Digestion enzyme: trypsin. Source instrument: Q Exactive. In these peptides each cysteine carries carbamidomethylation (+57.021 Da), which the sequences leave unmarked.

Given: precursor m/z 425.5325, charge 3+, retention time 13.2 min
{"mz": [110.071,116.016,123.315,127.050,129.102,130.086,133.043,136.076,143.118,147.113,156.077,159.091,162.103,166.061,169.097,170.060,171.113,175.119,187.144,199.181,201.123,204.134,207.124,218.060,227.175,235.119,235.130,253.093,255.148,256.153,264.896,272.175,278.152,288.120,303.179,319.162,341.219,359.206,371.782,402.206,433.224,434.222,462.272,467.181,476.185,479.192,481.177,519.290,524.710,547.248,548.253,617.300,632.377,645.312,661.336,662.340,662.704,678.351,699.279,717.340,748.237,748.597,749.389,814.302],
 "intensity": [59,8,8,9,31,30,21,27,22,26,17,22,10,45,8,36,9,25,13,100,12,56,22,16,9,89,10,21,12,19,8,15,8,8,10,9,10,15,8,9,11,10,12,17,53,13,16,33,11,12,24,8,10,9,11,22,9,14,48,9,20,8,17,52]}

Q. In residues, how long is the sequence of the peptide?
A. Residues: 11.

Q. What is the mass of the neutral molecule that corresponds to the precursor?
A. The calculation (m/z − 1.00728) × 3 returns 1273.576 Da.

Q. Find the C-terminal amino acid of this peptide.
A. Lysine, symbol K.

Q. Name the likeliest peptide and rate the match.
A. LIPHN[+0.9840]GYCDGK
Probability: 99%

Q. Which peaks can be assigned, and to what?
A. a2 = 199.18, H immonium = 110.07, y2 = 204.13, y8++ = 476.19, y7 = 814.30, y6 = 699.28, y1-H2O = 129.10, y1-NH3 = 130.09, Y immonium = 136.08, y1 = 147.11, C(cam) immonium = 133.04, y8-H2O++ = 467.18, y4 = 479.19, y9++ = 524.71, b2 = 227.18, y3 = 319.16